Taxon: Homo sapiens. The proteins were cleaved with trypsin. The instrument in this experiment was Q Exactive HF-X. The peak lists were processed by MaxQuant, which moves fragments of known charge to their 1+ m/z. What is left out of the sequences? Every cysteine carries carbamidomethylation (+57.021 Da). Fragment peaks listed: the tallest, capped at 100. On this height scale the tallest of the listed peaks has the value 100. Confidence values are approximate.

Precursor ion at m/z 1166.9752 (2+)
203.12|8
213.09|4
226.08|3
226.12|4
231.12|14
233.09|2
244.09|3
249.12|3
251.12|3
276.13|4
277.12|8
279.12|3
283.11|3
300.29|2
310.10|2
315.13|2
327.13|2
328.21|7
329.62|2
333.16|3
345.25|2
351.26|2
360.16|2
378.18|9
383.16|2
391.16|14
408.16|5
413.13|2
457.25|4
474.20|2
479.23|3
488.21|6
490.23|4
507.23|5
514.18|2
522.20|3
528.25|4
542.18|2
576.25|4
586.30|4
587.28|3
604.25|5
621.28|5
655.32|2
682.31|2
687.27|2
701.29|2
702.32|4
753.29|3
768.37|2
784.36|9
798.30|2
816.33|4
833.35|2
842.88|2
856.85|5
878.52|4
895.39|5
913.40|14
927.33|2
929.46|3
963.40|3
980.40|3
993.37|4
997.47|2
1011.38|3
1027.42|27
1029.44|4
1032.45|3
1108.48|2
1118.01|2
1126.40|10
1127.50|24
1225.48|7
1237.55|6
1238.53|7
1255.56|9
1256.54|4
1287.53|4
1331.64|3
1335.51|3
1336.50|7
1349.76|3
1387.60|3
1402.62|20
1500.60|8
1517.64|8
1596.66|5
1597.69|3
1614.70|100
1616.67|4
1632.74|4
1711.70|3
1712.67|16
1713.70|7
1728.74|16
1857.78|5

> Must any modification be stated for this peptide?
Yes. On the peptide: phosphorylation on S14 and a heavy SILAC label on R18.

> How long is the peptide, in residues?
Its length is 18 residues.

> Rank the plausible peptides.
VMFENPDFQVDEES(ph)EEFR(+6) (99%)

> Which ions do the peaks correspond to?
a2	203.12
internal PD	213.09
internal EN-18	226.08
b2	231.12
internal EN	244.09
internal FE-28	249.12
internal MF-28	251.12
internal FQ	276.13
internal FE	277.12
internal MF	279.12
y2	328.21
internal PDF	360.16
b3	378.18
internal FEN	391.16
internal MFE	408.16
y3	457.25
a4	479.23
internal FENP	488.21
internal DFQV	490.23
b4	507.23
internal MFEN	522.20
y4	586.30
internal PDFQV	587.28
b5-17	604.25
b5	621.28
y5-98	655.32
b6-17	701.29
y5	753.29
y6-98	784.36
b7-17	816.33
b7	833.35
y13^2	856.85
y7-98	913.40
b8-17	963.40
b8	980.40
y7-18	993.37
y7	1011.38
b9	1108.48
precursor-98^2	1118.01
y8	1126.40
y9-98	1127.50
y9	1225.48
y10-98	1255.56
y10-18	1335.51
y10-17	1336.50
y11-98	1402.62
y11	1500.60
y12-98	1517.64
y13-98	1614.70
y13	1712.67
y14-98	1728.74
y15-98	1857.78

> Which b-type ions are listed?
b2, b3, b4, b5, b7, b8 and b9.